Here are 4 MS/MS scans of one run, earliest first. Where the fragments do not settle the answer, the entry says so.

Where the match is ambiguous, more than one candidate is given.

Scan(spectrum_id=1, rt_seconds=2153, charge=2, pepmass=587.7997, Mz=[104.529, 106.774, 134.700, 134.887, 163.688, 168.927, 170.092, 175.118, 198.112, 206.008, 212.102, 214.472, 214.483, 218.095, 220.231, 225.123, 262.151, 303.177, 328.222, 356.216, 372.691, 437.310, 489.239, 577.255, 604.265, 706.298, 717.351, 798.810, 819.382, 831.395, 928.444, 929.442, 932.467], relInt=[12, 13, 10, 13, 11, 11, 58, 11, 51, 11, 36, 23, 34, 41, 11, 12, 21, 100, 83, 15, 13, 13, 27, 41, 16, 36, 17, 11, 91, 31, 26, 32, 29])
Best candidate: no peptide assigned

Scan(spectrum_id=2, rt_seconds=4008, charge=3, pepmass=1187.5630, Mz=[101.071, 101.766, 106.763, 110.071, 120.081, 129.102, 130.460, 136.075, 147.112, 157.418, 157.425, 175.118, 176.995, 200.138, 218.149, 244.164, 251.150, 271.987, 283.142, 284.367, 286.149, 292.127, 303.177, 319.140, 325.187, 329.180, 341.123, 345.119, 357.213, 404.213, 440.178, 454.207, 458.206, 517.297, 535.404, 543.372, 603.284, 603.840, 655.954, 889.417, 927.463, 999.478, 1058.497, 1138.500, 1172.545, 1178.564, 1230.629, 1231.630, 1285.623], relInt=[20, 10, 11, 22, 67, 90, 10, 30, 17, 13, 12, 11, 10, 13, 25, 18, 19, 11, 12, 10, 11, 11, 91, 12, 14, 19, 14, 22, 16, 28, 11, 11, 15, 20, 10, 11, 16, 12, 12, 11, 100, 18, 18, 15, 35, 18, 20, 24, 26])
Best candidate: not identified

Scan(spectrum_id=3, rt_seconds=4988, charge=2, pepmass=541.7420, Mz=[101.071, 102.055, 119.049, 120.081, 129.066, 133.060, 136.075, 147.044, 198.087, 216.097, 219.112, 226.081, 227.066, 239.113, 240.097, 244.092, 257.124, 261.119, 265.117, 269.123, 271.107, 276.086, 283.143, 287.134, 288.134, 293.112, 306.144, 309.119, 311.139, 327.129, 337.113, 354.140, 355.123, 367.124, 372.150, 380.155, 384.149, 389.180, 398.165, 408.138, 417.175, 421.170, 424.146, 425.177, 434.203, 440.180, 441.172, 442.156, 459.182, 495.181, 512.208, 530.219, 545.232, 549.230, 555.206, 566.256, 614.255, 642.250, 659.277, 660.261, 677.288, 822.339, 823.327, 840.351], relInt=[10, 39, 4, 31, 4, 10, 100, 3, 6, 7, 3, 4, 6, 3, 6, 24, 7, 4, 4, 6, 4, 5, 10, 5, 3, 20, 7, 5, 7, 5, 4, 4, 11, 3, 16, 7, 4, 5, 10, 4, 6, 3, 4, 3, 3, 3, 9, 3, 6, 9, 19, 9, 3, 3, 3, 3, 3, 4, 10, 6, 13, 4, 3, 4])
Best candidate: no reliable match

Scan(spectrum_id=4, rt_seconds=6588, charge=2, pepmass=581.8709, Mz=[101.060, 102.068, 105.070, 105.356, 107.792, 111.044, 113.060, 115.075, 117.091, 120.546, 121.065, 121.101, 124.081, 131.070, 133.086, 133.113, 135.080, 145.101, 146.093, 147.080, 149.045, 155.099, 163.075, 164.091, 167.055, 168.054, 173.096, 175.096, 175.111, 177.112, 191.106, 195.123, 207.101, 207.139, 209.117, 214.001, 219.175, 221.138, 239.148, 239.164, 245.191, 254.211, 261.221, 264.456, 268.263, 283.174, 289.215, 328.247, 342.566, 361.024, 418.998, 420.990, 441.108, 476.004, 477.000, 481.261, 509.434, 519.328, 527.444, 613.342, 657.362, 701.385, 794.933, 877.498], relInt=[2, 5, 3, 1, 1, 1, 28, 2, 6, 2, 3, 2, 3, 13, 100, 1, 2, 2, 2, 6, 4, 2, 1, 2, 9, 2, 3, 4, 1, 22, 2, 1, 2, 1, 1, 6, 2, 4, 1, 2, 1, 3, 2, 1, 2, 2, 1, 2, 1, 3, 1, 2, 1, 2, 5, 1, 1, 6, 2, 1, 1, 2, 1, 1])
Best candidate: unidentified

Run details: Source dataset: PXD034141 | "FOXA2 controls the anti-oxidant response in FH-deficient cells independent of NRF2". Organism of origin: Mus musculus. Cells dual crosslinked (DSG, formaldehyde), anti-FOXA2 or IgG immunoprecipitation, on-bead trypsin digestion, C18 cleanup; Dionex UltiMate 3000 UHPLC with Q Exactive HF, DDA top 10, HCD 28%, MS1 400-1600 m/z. Recorded for this sample: strain: Fh1fl/fl cell line; material: cells; genotype: wild type (Fh1 floxed); time: 48 hours culture; extract: RIME immunoprecipitation, on-bead tryptic digest. The proteins underwent trypsin digestion. Instrument: Q Exactive HF, HCD.